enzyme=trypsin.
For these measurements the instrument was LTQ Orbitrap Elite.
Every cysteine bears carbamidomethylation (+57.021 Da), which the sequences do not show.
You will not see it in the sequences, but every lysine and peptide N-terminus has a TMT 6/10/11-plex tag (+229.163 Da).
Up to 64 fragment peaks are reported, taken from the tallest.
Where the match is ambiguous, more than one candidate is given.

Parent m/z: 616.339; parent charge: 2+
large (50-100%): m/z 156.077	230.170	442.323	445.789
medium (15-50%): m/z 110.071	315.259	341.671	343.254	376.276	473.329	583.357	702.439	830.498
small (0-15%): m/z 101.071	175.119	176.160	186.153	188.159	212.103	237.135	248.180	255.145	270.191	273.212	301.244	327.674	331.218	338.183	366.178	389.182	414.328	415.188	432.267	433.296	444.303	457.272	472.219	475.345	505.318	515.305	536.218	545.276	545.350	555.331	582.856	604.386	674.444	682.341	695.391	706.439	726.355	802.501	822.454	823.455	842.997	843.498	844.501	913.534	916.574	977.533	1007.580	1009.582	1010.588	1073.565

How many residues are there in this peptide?
Residues: 8.

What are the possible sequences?
LVPYQM[+15.9949]VH 0.99

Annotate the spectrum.
156.077 y1+
442.323 b2+
230.170 cleaved tag
110.071 imm(H)
343.254 b1+
702.439 b4+
830.498 b5+
315.259 a1+
913.534 b6-CH4SO+
101.071 imm(Q)
255.145 y2+
389.182 internal-PYQ
414.328 a2+
674.444 a4+
802.501 a5+
338.183 y3-CH4SO+
726.355 y6-CH4SO+
536.218 internal-PYQM[+15.9949]
977.533 b6+
237.135 y2-H2O+

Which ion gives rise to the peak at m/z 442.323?
m/z 442.323 is assigned as b2+, that is, the first 2 residues (LV), charge 1+.

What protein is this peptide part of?
Cytochrome c oxidase subunit 5B, mitochondrial (Cox5b, P12075), residues 122 to 129.